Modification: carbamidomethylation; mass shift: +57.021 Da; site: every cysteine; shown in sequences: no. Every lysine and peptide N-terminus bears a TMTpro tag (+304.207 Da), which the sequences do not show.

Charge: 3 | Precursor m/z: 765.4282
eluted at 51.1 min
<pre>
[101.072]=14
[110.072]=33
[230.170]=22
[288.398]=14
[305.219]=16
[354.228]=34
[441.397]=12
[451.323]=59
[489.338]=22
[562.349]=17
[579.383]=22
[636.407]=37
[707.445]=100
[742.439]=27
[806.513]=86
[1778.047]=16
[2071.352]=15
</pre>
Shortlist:
#1 LAFAVLSSESDQYQK [almost certain, 99%]
Mods: only the fixed ones
Molecular formula: C91[13C]14H166N20[15N]4O32
Calculated mass: 2293.2451 Da
Precursor error: +7.7 ppm
Share of listed intensity explained: 73%
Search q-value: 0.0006
From protein: Protein DOP1A (Dop1a, Q8BL99)
Species: Mus musculus
Measured neutral mass: 2293.263 Da
Matched peaks:
m/z 101.072: immonium Q
m/z 305.219: cleaved tag
m/z 451.323: y1
m/z 489.338: b2
m/z 562.349: y2-NH3
m/z 579.383: y2
m/z 636.407: b3
m/z 707.445: b4
m/z 742.439: y3
m/z 806.513: b5

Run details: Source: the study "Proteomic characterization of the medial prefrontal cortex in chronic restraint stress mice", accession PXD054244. The sample is from Mus musculus. Conditions of this sample: material: medial prefrontal cortex. Digestion enzyme: trypsin. Instrument | Orbitrap Fusion Lumos.